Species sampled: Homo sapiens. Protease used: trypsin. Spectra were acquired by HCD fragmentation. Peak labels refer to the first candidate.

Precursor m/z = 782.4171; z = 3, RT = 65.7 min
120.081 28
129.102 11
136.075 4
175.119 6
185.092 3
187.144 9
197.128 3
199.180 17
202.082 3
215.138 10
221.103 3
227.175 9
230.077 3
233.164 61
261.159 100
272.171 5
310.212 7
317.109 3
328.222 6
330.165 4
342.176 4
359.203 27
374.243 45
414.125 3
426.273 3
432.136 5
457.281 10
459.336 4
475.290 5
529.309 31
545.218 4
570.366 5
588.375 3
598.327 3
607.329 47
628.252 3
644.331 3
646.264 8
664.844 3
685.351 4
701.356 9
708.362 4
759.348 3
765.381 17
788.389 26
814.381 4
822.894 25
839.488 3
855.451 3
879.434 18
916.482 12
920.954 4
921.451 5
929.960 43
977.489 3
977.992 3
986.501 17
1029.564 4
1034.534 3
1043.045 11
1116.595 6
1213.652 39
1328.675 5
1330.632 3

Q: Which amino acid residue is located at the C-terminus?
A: Residue: arginine (R).

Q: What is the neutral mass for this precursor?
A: Taking the proton mass 1.00728 off the m/z and then multiplying by 3 gives 2344.229 Da.

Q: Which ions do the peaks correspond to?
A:
* 175.119 = y1
* 359.203 = y3
* 529.309 = y5
* 644.331 = y6
* 701.356 = y7
* 788.389 = y8
* 916.482 = y9
* 1029.564 = y10
* 1116.595 = y11
* 1213.652 = y12
* 607.329 = y12 2+
* 1328.675 = y13
* 664.844 = y13 2+
* 708.362 = y14 2+
* 765.381 = y15 2+
* 822.894 = y16 2+
* 879.434 = y17 2+
* 929.960 = y18 2+
* 986.501 = y19 2+
* 1043.045 = y20 2+
* 261.159 = b2
* 374.243 = b3
* 588.375 = b5
* 342.176 = y3-NH3
* 598.327 = y12-H2O 2+
* 814.381 = y16-NH3 2+
* 920.954 = y18-H2O 2+
* 921.451 = y18-NH3 2+
* 977.489 = y19-H2O 2+
* 977.992 = y19-NH3 2+
* 1034.534 = y20-NH3 2+
* 570.366 = b5-H2O
* 233.164 = a2
* 185.092 = int PS
* 187.144 = int IT-CO
* 197.128 = int IT-H2O
* 199.180 = int LI-CO
* 202.082 = int NS
* 215.138 = int IT
* 227.175 = int LI
* 230.077 = int DN
* 310.212 = int LIT-H2O
* 317.109 = int DNS
* 328.222 = int LIT
* 330.165 = int TLD
* 426.273 = int PSLK
* 432.136 = int DNSD
* 475.290 = int FLIT
* 120.081 = imm(F)

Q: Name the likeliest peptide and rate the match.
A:
1. IFLITLDNSDPSLKSGN(+0.98)GIPSR (prob. 99%)

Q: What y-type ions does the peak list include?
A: y1, y3, y5, y6, y7, y8, y9, y10, y11, y12, y13, y14, y15, y16, y17, y18, y19 and y20.

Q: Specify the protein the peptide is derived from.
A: Ubiquitin conjugation factor E4 A (UBE4A, Q14139), residues 91 to 112.